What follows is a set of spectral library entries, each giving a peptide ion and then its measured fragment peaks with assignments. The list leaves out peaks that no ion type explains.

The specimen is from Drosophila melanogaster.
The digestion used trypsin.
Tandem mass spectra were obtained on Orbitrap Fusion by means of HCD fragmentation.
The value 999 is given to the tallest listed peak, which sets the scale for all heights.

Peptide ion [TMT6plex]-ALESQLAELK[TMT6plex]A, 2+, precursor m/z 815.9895
mass = 230.169 | height = 999 | label = whole tag
mass = 273.212 | height = 143 | label = a1
mass = 301.207 | height = 380 | label = b1
mass = 386.296 | height = 89 | label = a2
mass = 414.291 | height = 199 | label = b2
mass = 447.312 | height = 318 | label = y2
mass = 515.338 | height = 111 | label = a3
mass = 543.334 | height = 227 | label = b3
mass = 560.396 | height = 218 | label = y3
mass = 630.365 | height = 108 | label = b4
mass = 689.438 | height = 217 | label = y4
mass = 740.413 | height = 70 | label = b5-H2O
mass = 758.424 | height = 321 | label = b5
mass = 760.475 | height = 242 | label = y5
mass = 843.515 | height = 94 | label = a6
mass = 871.507 | height = 273 | label = b6
mass = 873.560 | height = 179 | label = y6
mass = 942.542 | height = 215 | label = b7
mass = 1071.582 | height = 232 | label = b8
mass = 1088.651 | height = 138 | label = y8
mass = 1184.669 | height = 73 | label = b9
mass = 1217.696 | height = 82 | label = y9
mass = 1330.774 | height = 141 | label = y10
Certainty: very strong, 99%

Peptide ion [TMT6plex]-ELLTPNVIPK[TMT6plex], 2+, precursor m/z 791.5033
mass = 212.103 | height = 118 | label = PN internal
mass = 230.170 | height = 569 | label = whole tag
mass = 311.171 | height = 168 | label = PNV internal
mass = 313.150 | height = 16 | label = TPN internal
mass = 331.217 | height = 91 | label = a1
mass = 359.212 | height = 298 | label = b1
mass = 376.275 | height = 133 | label = y1
mass = 412.219 | height = 60 | label = TPNV internal
mass = 424.256 | height = 26 | label = PNVI internal
mass = 444.302 | height = 73 | label = a2
mass = 472.297 | height = 355 | label = b2
mass = 473.328 | height = 999 | label = y2
mass = 557.385 | height = 87 | label = a3
mass = 585.380 | height = 403 | label = b3
mass = 586.413 | height = 119 | label = y3
mass = 658.431 | height = 57 | label = a4
mass = 668.416 | height = 97 | label = b4-H2O
mass = 686.428 | height = 420 | label = b4
mass = 782.492 | height = 35 | label = p-H2O++
mass = 799.524 | height = 19 | label = y5
mass = 869.525 | height = 18 | label = a6
mass = 896.576 | height = 177 | label = y6
mass = 897.523 | height = 176 | label = b6
mass = 968.597 | height = 71 | label = a7
mass = 996.595 | height = 156 | label = b7
mass = 997.617 | height = 27 | label = y7
mass = 1081.681 | height = 18 | label = a8
mass = 1109.676 | height = 95 | label = b8
Certainty: very strong, 99%

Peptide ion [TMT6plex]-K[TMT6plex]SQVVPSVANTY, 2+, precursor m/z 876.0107
mass = 182.081 | height = 141 | label = y1
mass = 230.169 | height = 238 | label = whole tag
mass = 265.118 | height = 116 | label = y2-H2O
mass = 266.150 | height = 166 | label = VPS-H2O internal
mass = 283.129 | height = 245 | label = y2
mass = 284.160 | height = 201 | label = VPS internal
mass = 287.134 | height = 58 | label = ANT internal
mass = 355.197 | height = 161 | label = PSVA internal
mass = 379.161 | height = 145 | label = y3-H2O
mass = 380.144 | height = 93 | label = y3-NH3
mass = 469.240 | height = 107 | label = PSVAN internal
mass = 549.359 | height = 115 | label = b6++
mass = 583.869 | height = 171 | label = b7-H2O++
mass = 587.430 | height = 114 | label = b1
mass = 592.873 | height = 999 | label = b7++
mass = 633.404 | height = 206 | label = b8-H2O++
mass = 642.408 | height = 188 | label = b8++
mass = 674.463 | height = 81 | label = b2
mass = 677.926 | height = 286 | label = b9++
mass = 774.526 | height = 72 | label = a3
mass = 802.519 | height = 437 | label = b3
mass = 873.590 | height = 408 | label = a4
mass = 901.589 | height = 882 | label = b4
mass = 972.659 | height = 362 | label = a5
mass = 1000.656 | height = 948 | label = b5
mass = 1156.749 | height = 62 | label = a7
mass = 1184.739 | height = 155 | label = b7
mass = 1255.811 | height = 98 | label = a8
mass = 1283.805 | height = 161 | label = b8
mass = 1354.843 | height = 89 | label = b9
Certainty: very strong, 99%

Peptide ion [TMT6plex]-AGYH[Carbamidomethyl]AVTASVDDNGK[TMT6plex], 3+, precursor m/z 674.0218
mass = 110.071 | height = 69 | label = imm. H
mass = 230.170 | height = 596 | label = whole tag
mass = 301.207 | height = 35 | label = b1
mass = 358.190 | height = 999 | label = b4++
mass = 358.228 | height = 145 | label = b2
mass = 376.275 | height = 142 | label = y1
mass = 393.708 | height = 254 | label = b5++
mass = 433.297 | height = 98 | label = y2
mass = 443.243 | height = 58 | label = b6++
mass = 484.761 | height = 92 | label = b7-H2O++
mass = 493.297 | height = 191 | label = a3
mass = 521.292 | height = 508 | label = b3
mass = 529.285 | height = 38 | label = b8++
mass = 547.339 | height = 128 | label = y3
mass = 662.366 | height = 71 | label = y4
mass = 715.374 | height = 45 | label = b4
mass = 777.394 | height = 93 | label = y5
mass = 963.498 | height = 48 | label = y7
Certainty: strong, 90%

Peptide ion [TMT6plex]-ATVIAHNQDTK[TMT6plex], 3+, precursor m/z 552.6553
mass = 110.071 | height = 999 | label = imm. H
mass = 181.108 | height = 25 | label = AH-CO internal
mass = 209.103 | height = 40 | label = AH internal
mass = 230.170 | height = 169 | label = whole tag
mass = 243.108 | height = 17 | label = NQ internal
mass = 252.109 | height = 61 | label = HN internal
mass = 273.211 | height = 16 | label = a1
mass = 301.207 | height = 57 | label = b1
mass = 323.146 | height = 13 | label = AHN internal
mass = 351.703 | height = 12 | label = y4-H2O++
mass = 374.260 | height = 14 | label = a2
mass = 376.275 | height = 101 | label = y1
mass = 402.255 | height = 155 | label = b2
mass = 411.755 | height = 40 | label = b6++
mass = 468.777 | height = 56 | label = b7++
mass = 473.328 | height = 76 | label = a3
mass = 477.323 | height = 258 | label = y2
mass = 477.745 | height = 28 | label = y6-NH3++
mass = 483.312 | height = 29 | label = b3-H2O
mass = 486.258 | height = 31 | label = y6++
mass = 501.323 | height = 432 | label = b3
mass = 532.806 | height = 18 | label = b8++
mass = 546.978 | height = 27 | label = p-NH3+++
mass = 574.338 | height = 15 | label = y3-H2O
mass = 586.411 | height = 52 | label = a4
mass = 590.319 | height = 14 | label = b9++
mass = 592.350 | height = 150 | label = y3
mass = 614.407 | height = 462 | label = b4
mass = 657.449 | height = 36 | label = a5
mass = 685.444 | height = 516 | label = b5
mass = 702.397 | height = 23 | label = y4-H2O
mass = 703.381 | height = 50 | label = y4-NH3
mass = 720.408 | height = 102 | label = y4
mass = 794.505 | height = 14 | label = a6
mass = 817.426 | height = 61 | label = y5-NH3
mass = 822.503 | height = 17 | label = b6
mass = 834.451 | height = 153 | label = y5
mass = 954.483 | height = 11 | label = y6-NH3
mass = 971.510 | height = 23 | label = y6
mass = 1042.549 | height = 15 | label = y7
Certainty: very strong, 99%